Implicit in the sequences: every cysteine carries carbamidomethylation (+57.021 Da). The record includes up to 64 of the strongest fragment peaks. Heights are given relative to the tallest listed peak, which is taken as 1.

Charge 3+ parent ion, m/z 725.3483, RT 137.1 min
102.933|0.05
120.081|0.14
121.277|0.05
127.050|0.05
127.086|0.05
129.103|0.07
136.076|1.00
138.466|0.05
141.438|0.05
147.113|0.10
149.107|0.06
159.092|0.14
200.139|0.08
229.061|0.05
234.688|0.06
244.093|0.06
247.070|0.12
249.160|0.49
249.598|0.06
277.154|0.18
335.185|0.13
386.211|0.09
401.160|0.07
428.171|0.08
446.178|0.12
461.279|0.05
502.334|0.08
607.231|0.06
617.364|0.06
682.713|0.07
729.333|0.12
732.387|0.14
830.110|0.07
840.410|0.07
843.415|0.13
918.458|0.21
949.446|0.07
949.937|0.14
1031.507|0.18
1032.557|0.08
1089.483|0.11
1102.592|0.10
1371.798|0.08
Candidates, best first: {"IYSMNEGNYALWDDNLKK": 0.90}
PTMs: none
Molecular formula: C97H144N24O31S
Calculated monoisotopic mass: 2173.0150 Da
Mass error: +3.7 ppm
Intensity explained: 53%
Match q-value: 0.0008
Protein match: fructose-bisphosphatase (LOC112272655, A9RP60)
Order not fixed by the main ion series: I1-Y2, S3-M4, N5-Y9, A10-L11, N15-K17
Fragment ions: 147.113 = y1 | 502.334 = y4 | 617.364 = y5 | 732.387 = y6 | 918.458 = y7 | 1102.592 = y9 | 840.410 = y14++ | 949.446 = y16++ | 277.154 = b2 | 129.103 = y1-H2O | 249.160 = a2 | 244.093 = internal-NE | 136.076 = immonium Y | 159.092 = immonium W

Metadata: The sample material stems from Physcomitrium patens. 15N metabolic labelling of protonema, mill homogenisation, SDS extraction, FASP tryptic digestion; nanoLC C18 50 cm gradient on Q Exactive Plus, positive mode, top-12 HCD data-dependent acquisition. Conditions of this sample: material: protonema; treatment: low light; mixed genotypes: wild type background (plastid roGFP2 sensor line) and gr1 knockout. Protein cleavage by trypsin. Peptides were fragmented with HCD.